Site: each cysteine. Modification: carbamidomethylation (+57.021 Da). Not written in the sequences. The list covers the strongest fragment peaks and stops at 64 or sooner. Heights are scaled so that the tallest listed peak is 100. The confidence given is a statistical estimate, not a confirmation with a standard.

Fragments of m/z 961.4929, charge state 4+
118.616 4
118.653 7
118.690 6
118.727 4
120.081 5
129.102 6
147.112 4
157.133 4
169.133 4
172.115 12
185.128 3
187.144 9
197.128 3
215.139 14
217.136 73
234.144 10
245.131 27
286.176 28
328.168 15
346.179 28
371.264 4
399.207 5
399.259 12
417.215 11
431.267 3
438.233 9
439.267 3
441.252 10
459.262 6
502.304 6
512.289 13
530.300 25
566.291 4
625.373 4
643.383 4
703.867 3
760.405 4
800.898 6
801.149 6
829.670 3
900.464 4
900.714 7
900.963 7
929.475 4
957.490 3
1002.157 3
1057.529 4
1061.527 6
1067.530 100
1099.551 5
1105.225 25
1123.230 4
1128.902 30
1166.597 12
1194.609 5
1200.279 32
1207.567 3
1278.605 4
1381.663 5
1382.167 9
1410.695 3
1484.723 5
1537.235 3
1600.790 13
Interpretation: no reliable match

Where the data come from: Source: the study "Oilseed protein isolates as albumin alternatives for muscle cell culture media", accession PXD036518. The digestion used trypsin. Spectra from Orbitrap Exploris 480, fragmentation method HCD.